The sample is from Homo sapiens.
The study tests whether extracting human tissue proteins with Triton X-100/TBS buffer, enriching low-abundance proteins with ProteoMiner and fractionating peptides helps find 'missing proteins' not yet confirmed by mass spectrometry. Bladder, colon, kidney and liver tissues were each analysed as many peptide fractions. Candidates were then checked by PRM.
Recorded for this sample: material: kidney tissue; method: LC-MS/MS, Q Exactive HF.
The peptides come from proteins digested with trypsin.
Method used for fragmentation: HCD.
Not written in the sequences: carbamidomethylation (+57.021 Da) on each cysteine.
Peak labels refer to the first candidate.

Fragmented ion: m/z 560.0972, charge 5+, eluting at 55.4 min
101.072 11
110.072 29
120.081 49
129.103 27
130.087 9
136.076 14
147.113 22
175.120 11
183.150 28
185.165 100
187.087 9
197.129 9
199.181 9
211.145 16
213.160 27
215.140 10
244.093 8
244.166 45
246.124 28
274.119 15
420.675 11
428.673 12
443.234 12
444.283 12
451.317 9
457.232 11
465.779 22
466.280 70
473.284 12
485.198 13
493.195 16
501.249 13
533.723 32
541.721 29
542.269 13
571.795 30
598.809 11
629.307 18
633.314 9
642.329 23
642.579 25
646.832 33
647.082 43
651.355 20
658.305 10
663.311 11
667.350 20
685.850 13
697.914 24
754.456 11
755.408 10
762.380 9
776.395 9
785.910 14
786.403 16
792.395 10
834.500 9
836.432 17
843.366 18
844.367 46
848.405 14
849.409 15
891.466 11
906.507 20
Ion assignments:
110.07 H immonium
129.10 y1-H2O
130.09 y1-NH3
147.11 y1
185.17 a2
213.16 b2
244.17 y2
444.28 y4
571.80 y11++
629.31 y12++
663.31 int(PLEHGE)
685.85 y13++
785.91 y15++
836.43 y16++
Best hit: LVPLEHGEIHTSLIN[Deamidated]GRPSADDLSPK (0.90)
PTMs: deamidation on N15; Elemental formula: C122H198N34O41; Error: +1.5 ppm; Matched intensity: 29%; Protein match: Laminin subunit alpha-1 (LAMA1, P25391); Residues: 189-214; Taxon: Homo sapiens; Observed mass: 2795.450 Da